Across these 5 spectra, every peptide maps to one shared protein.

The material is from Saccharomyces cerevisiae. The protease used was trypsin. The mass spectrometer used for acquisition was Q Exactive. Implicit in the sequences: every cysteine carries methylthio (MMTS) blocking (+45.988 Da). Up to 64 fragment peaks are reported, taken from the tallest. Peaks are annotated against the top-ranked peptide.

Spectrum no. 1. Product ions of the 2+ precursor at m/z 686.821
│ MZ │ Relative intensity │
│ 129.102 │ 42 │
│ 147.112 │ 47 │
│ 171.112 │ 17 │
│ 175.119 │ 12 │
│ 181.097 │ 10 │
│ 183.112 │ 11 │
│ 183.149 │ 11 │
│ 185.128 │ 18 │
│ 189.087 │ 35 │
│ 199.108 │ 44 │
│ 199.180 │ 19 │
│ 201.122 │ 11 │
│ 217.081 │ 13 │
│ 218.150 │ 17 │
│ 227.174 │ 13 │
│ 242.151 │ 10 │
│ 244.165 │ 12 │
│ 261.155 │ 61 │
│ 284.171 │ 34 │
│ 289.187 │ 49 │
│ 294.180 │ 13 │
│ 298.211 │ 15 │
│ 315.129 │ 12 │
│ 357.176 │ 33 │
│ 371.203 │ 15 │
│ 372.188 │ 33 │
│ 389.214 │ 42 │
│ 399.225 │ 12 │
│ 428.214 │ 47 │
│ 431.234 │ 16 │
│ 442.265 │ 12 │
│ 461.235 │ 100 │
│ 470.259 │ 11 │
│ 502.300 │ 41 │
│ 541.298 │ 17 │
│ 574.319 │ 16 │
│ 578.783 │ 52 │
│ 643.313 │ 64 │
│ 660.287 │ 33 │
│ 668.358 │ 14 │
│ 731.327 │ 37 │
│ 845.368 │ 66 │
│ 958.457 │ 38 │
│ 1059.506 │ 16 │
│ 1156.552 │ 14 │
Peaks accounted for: 147.112 y1 +K; 284.171 y2 +H; 660.287 y6; 731.327 y7 +A; 845.368 y8 +N; 958.457 y9 +L; 1059.506 y10 +T; 1156.552 y11 +P; 578.783 y11²⁺; 217.081 b2 +SE; 129.102 y1-H2O; 189.087 a2
Top candidate: SEPTLNASSSDHK
Probability: 0.98

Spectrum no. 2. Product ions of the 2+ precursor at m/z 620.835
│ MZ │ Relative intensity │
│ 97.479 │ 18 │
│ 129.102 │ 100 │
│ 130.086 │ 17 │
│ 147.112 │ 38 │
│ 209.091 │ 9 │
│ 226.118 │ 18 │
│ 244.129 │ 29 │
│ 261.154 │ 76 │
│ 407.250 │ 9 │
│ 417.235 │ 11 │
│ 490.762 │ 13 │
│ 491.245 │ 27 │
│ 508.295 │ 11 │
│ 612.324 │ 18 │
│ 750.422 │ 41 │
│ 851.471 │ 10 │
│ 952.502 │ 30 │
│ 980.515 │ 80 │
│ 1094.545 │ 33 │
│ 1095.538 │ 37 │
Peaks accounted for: 147.112 y1 +K; 261.154 y2 +N; 491.245 y4 +TE; 407.250 b3 +RIH; 508.295 b4 +T; 750.422 b6 +LE; 851.471 b7 +T; 980.515 b8 +E; 490.762 b8²⁺; 1094.545 b9 +N; 129.102 y1-H2O; 130.086 y1-NH3; 244.129 y2-NH3; 417.235 b7-H2O²⁺; 612.324 precursor-NH3²⁺
Top candidate: RIHTLETENK
Probability: 0.99

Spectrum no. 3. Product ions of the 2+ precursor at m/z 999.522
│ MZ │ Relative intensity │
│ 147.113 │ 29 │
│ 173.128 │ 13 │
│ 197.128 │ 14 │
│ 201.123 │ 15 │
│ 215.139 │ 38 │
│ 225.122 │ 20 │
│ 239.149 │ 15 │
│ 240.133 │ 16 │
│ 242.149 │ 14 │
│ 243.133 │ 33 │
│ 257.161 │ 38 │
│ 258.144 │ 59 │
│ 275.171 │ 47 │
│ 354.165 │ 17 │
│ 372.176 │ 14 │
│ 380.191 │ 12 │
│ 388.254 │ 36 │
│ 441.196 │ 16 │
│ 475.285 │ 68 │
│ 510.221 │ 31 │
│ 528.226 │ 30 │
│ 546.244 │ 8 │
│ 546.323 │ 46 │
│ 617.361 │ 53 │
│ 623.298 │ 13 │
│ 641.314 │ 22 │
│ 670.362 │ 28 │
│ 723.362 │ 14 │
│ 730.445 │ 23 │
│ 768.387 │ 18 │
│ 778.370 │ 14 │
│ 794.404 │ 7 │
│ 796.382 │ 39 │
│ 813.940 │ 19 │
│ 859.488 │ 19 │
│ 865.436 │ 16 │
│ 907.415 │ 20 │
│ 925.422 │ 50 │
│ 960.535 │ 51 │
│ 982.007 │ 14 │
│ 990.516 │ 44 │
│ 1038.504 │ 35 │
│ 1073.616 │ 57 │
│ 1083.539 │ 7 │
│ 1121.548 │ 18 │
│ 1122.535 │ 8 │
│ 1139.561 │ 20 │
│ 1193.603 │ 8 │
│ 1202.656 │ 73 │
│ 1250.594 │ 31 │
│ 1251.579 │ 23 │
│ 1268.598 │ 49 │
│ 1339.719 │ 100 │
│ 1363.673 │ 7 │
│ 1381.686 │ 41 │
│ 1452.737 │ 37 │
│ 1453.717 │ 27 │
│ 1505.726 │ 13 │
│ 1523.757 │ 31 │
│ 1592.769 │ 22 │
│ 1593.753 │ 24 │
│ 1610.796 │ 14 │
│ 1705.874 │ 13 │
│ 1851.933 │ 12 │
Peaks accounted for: 147.113 y1 +K; 275.171 y2 +Q; 388.254 y3 +L; 475.285 y4 +S; 546.323 y5 +A; 617.361 y6 +A; 730.445 y7 +I; 859.488 y8 +E; 960.535 y9 +T; 1073.616 y10 +L; 1202.656 y11 +E; 1339.719 y12 +H; 670.362 y12²⁺; 813.940 y15²⁺ +SSI; 243.133 b2 +EL; 372.176 b3 +E; 546.244 b5 +SS; 796.382 b7 +IH; 925.422 b8 +E; 1038.504 b9 +L; 1139.561 b10 +T; 1268.598 b11 +E; 1381.686 b12 +I; 1523.757 b14 +AA; 1610.796 b15 +S; 1851.933 b17 +LQ; 257.161 y2-H2O; 258.144 y2-NH3; 225.122 b2-H2O; 354.165 b3-H2O; 441.196 b4-H2O; 528.226 b5-H2O; 641.314 b6-H2O; 778.370 b7-H2O; 907.415 b8-H2O; 1121.548 b10-H2O; 1250.594 b11-H2O; 1363.673 b12-H2O; 1592.769 b15-H2O; 1705.874 b16-H2O; 215.139 a2; 768.387 a7; 990.516 precursor-H2O²⁺; 173.128 SI-CO internal; 201.123 SI internal; 242.149 LQ internal; 380.191 IHE internal
Top candidate: ELESSIHELTEIAASLQK
Probability: 0.99

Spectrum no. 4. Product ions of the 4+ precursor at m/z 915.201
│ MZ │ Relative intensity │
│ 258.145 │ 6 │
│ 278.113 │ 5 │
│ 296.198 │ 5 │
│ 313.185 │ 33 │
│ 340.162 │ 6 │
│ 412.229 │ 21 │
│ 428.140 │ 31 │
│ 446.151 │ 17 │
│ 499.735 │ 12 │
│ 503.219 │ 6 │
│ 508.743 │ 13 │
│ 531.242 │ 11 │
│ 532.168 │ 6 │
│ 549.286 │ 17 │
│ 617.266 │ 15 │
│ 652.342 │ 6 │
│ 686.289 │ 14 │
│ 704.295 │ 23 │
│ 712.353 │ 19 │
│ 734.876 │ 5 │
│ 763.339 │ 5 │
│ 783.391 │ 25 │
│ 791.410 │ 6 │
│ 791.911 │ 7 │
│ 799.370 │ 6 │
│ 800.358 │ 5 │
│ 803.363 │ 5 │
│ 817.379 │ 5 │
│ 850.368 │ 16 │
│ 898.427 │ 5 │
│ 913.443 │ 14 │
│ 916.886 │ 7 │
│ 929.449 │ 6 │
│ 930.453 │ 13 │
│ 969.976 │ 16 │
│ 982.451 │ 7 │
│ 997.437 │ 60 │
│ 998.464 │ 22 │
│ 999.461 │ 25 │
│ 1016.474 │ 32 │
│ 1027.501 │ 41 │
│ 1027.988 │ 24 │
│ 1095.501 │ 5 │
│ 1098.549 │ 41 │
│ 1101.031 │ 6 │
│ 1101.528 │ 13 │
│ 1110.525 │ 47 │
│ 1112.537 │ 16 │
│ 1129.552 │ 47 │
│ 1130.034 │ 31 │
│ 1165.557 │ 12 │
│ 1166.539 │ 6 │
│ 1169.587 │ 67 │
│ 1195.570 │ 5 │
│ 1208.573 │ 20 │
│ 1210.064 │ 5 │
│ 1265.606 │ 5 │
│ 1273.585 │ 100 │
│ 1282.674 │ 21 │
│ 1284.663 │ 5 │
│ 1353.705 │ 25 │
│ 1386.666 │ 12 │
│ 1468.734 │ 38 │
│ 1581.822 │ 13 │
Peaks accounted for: 412.229 y3 +HQK; 549.286 y4 +H; 712.353 y5 +Y; 783.391 y6 +A; 1027.501 y8 +IM; 1098.549 y9 +A; 1169.587 y10 +A; 1282.674 y11 +I; 1353.705 y12 +A; 1468.734 y13 +D; 734.876 y13²⁺; 1581.822 y14 +I; 791.410 y14²⁺; 969.976 y17²⁺ +NDQ; 1101.031 y19²⁺ +FD; 1208.573 y22²⁺ +SAG; 313.185 b3 +VNV; 652.342 b7; 929.449 b9 +YN; 1016.474 b10 +S; 1129.552 b11 +L; 258.145 y2-NH3; 998.464 b10-H2O; 999.461 b10-NH3; 1112.537 b11-NH3; 278.113 YN internal; 340.162 PNGA internal; 617.266 PNGAYN internal; 791.911 y14²⁺+i; 1101.528 y19²⁺+i
Top candidate: VNVPNGAYNSLISAGFDNDQIDAIAAIMAYHHQK
Probability: 0.99

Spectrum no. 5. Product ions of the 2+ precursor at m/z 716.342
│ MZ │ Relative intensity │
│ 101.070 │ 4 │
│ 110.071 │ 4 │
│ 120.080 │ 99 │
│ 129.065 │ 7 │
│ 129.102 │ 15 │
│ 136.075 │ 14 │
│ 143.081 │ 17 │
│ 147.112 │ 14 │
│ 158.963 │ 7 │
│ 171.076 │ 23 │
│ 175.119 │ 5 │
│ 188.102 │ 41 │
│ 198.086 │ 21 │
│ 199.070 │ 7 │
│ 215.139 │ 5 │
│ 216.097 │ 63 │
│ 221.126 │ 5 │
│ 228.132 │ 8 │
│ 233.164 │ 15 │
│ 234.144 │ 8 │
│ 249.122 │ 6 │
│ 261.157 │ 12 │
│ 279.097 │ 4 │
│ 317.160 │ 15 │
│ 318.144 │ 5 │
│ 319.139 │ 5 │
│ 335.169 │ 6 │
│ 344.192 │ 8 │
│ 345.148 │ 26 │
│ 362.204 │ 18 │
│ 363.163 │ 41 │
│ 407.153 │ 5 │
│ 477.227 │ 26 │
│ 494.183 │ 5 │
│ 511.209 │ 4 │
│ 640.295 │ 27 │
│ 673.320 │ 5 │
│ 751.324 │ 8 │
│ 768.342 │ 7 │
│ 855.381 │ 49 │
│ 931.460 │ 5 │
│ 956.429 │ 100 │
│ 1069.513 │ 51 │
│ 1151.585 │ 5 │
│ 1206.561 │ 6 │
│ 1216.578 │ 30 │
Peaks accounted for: 147.112 y1 +K; 234.144 y2 +S; 362.204 y3 +Q; 477.227 y4 +D; 640.295 y5 +Y; 768.342 y6 +Q; 855.381 y7 +S; 956.429 y8 +T; 1069.513 y9 +L; 1216.578 y10 +F; 216.097 b2 +NT; 363.163 b3 +F; 129.102 y1-H2O; 344.192 y3-H2O; 751.324 y6-NH3; 198.086 b2-H2O; 199.070 b2-NH3; 188.102 a2; 335.169 a3; 215.139 LT internal; 221.126 TF-CO internal; 233.164 FL-CO internal; 249.122 TF internal; 261.157 FL internal; 279.097 YD internal; 407.153 QYD internal; 494.183 SQYD internal; 101.070 immonium Q; 120.080 immonium F; 136.075 immonium Y
Top candidate: NTFLTSQYDQSK
Probability: 0.99

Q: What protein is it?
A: Transcriptional activator of sulfur metabolism MET4 (MET4, P32389).

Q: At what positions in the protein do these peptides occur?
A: NTFLTSQYDQSK (205-216), VNVPNGAYNSLISAGFDNDQIDAIAAIMAYHHQK (365-398), SEPTLNASSSDHK (528-540), ELESSIHELTEIAASLQK (613-630), RIHTLETENK (631-640).

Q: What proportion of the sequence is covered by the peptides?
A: 13% of the sequence (87 out of 672 residues).